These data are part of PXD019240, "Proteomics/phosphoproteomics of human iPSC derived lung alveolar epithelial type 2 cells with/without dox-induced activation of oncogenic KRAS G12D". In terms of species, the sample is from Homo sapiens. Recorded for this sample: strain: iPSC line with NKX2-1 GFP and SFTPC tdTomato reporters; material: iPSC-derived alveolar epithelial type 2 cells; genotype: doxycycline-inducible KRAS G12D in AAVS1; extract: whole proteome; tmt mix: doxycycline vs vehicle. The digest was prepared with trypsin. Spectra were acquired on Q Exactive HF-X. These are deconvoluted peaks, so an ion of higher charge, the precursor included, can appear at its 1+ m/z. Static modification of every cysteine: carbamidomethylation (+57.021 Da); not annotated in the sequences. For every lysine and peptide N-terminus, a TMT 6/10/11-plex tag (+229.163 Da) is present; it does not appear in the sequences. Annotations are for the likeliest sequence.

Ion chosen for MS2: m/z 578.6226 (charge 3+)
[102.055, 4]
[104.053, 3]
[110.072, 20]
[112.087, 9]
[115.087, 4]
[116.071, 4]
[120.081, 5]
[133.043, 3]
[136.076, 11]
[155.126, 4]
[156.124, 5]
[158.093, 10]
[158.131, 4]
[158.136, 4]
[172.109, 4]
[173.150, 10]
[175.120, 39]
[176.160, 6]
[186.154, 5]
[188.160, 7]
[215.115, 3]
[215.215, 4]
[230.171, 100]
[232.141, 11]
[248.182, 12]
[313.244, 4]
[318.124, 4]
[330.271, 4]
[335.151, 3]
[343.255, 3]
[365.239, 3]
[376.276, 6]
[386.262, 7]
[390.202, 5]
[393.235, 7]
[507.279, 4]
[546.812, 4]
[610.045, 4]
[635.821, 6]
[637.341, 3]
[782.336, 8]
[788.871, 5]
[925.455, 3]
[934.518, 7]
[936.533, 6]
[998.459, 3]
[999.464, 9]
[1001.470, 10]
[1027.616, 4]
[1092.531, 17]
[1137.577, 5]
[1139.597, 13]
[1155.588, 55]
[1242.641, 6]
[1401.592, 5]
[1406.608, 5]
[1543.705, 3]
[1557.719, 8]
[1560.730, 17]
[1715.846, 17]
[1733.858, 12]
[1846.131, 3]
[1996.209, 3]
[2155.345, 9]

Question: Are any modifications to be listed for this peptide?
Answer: Yes, list oxidation on M6.

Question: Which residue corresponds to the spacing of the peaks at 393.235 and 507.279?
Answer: The two peaks differ by 114.044; this matches asparagine (N), residue mass 114.043.

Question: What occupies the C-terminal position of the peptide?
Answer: Arginine (R)

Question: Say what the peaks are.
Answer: {"104.053": "Imm-M", "112.087": "Imm-R-NH3", "133.043": "Imm-C(cam)", "136.076": "Imm-Y", "158.093": "y1-NH3", "175.120": "y1", "230.171": "whole tag", "318.124": "y2-NH3", "335.151": "y2", "365.239": "a1", "393.235": "b1", "507.279": "b2", "782.336": "b4", "1139.597": "b5", "1733.858": "prec"}

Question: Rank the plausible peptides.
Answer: YNCDKM[Oxidation]ICR (confident, 99%)

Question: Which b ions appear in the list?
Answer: b1, b2, b4 and b5.

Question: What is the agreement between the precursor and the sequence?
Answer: By calculation the m/z is 578.6228, which means an error of -0.3 ppm.

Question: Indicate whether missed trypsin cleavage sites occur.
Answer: After K5; 1 in total.